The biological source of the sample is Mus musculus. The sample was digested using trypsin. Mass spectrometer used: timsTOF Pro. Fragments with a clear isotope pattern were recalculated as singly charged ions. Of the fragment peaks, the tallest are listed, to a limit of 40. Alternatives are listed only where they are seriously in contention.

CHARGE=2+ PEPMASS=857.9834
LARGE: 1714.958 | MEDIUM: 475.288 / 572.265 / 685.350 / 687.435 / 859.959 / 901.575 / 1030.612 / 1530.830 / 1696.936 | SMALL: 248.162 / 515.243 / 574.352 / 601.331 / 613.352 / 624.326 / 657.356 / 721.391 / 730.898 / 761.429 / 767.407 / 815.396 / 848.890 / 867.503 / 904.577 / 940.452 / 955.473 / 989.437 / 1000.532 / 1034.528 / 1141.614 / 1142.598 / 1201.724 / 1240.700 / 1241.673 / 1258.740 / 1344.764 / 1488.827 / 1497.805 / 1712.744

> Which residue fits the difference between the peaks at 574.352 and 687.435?
The gap is 113.083, which matches leucine or isoleucine (L/I), residue mass 113.084.

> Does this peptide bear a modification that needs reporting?
Yes, list hydroxyisobutyrylation on K10.

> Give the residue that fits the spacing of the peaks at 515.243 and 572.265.
The observed gap, 57.022, agrees with the residue mass of glycine (G), 57.021.

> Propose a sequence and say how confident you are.
ALADSGGIEK[hydroxyisobutyryl]LVNITK [probable]

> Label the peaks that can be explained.
* 248.16 = y2
* 475.29 = y4
* 515.24 = b6
* 572.27 = b7
* 574.35 = y5
* 657.36 = a8
* 685.35 = b8
* 687.44 = y6
* 721.39 = y13-18^2
* 901.58 = y7
* 1030.61 = y8
* 1141.61 = b11
* 1240.70 = b12
* 1344.76 = y12
* 1530.83 = y14
* 1714.96 = prec